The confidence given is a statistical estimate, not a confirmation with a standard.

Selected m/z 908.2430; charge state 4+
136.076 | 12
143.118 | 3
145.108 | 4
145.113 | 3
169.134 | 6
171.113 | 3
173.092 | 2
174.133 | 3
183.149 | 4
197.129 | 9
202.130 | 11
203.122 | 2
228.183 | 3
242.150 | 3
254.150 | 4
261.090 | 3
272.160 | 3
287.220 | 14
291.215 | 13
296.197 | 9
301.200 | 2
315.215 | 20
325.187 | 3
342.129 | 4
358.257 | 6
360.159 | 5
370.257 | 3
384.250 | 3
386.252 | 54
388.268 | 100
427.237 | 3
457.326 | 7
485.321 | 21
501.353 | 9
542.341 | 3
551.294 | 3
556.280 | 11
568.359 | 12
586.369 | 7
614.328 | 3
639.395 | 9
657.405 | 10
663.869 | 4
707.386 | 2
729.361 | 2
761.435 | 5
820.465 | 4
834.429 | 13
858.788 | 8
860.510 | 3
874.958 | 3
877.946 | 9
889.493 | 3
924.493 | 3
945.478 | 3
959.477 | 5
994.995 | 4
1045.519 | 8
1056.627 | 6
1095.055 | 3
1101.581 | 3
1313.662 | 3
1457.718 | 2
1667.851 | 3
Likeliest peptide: (itraq4)-GIAVTAYSPLGSPDRPYAK(itraq4)PEDPVVMEIPK(itraq4)
ID confidence: 90%
Intensity explained: 80%
Bond coverage: 13 of 29
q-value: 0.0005
Protein: Aldo-keto reductase family 1 member B7 (Akr1b7, P21300)
Observed mass: 3628.943 Da
Order not shown by the fragments: S8-D22, P23-V24, M26-E27
Interpreted peaks: immonium Y 136.076, internal AV-CO 143.118, whole tag 145.108, internal PV-CO 169.134, internal AV 171.113, internal TA 173.092, internal PV 197.129, b1 202.130, internal AVT-H2O 254.150, internal ME 261.090, internal AVT 272.160, a2 287.220, y1 291.215, internal PVV 296.197, b2 315.215, internal PED 342.129, a3 358.257, internal VME 360.159, y2-H2O 370.257, b3 386.252, y2 388.268, internal PVVM 427.237, a4 457.326, b4 485.321, y3 501.353, internal PVVME 556.280, b5-H2O 568.359, b5 586.369, internal K(itraq4)PED 614.328, b6-H2O 639.395, b6 657.405, y5 761.435, b7 820.465, b22^3+ 858.788, y6 860.510, b8-H2O 889.493, y8 1056.627

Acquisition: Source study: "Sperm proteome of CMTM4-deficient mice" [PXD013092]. Derived from Mus musculus. Experimental condition: material: sperm; itraq mix: Cmtm4 knockout and wild type. The protease used was trypsin. Acquisition instrument: Q Exactive.